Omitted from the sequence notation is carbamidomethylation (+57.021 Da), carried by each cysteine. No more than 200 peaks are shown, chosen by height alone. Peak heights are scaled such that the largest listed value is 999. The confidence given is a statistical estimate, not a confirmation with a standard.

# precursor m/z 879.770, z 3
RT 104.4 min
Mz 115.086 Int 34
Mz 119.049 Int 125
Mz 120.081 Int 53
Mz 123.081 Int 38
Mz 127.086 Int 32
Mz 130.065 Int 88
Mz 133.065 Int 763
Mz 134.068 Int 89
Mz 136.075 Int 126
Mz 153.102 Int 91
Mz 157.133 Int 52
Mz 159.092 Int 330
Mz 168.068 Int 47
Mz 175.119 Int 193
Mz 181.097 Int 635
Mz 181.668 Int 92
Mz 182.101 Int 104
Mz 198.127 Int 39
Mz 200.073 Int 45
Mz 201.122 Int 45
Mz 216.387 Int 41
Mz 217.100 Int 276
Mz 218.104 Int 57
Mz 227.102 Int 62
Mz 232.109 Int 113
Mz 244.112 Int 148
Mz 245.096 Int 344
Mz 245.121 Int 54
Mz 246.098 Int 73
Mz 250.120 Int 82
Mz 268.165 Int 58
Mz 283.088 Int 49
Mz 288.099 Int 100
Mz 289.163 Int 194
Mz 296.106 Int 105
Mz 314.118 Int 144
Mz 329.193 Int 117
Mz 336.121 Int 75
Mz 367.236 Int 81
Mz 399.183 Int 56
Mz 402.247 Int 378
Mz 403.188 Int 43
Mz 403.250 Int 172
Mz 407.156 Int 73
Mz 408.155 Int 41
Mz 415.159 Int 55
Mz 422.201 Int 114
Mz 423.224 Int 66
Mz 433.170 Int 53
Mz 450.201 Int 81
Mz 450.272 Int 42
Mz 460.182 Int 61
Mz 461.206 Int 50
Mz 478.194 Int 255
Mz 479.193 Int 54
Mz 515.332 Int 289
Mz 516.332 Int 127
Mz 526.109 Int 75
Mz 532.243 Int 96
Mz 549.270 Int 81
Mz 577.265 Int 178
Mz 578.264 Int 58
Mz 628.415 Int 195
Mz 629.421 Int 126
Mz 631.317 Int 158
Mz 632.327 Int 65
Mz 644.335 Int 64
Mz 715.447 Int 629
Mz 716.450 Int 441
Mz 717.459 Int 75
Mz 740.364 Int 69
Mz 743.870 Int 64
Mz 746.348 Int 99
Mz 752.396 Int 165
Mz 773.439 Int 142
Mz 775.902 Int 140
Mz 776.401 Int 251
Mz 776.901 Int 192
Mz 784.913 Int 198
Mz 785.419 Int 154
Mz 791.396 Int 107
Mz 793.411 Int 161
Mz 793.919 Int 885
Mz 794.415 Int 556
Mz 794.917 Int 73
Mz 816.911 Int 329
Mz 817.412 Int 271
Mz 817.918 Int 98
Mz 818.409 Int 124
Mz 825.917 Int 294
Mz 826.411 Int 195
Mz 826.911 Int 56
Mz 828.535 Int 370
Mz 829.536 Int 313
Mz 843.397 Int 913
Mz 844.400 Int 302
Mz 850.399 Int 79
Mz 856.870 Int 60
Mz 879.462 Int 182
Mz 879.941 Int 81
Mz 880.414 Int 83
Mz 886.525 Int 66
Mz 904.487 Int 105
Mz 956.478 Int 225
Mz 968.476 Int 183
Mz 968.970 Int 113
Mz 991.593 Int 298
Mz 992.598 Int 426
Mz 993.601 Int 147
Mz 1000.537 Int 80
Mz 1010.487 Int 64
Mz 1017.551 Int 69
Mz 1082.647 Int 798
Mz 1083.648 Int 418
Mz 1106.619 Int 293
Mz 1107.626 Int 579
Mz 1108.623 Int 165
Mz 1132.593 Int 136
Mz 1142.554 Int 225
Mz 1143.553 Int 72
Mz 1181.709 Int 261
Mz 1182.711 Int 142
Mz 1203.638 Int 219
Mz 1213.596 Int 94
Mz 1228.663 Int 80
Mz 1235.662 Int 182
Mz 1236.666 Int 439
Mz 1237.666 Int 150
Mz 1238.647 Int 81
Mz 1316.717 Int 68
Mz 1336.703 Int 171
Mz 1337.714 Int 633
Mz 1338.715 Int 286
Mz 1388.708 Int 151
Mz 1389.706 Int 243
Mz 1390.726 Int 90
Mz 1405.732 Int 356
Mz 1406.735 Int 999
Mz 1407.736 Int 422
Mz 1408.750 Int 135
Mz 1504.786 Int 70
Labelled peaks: y1+ = 175.119; y6+ = 631.317; y7+ = 746.348; y8+ = 843.397; y8++ = 422.201; y9+ = 956.478; y10+ = 1142.554; y11+ = 1213.596; y18++ = 968.476; b3-H2O+ = 268.165; b4-H2O+ = 367.236; a2+ = 157.133; immonium W = 159.092; y8+ M+1 = 844.400; y18++ M+1 = 968.970; y10+ M+1 = 1143.553
Interpretation: ALTVTTDPPVEGGWAWLPDEAQGAR (0.90)
Calculated monoisotopic mass: 2636.2871 Da
Intensity explained: 12%
Cleavages seen: 8 of 24
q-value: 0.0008
Species: Mycobacterium tuberculosis
Order not shown by the fragments: A1-D7, P8-W14, E20-A24
Probably co-isolated: DGYAAVVPVLPLSDTIK, 2+, precursor 879.49. Ions: b3+ = 336.121; b4+ = 407.156; b5+ = 478.194; b6+ = 577.265; y7+ = 773.439; y8+ = 886.525; y10+ = 1082.647; y11+ = 1181.709

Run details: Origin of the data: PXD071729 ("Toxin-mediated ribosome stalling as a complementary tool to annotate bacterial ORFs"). The sample originates from Mycobacterium tuberculosis H37Rv. Enzymatic digestion was performed using trypsin. MS/MS acquired on Orbitrap Eclipse.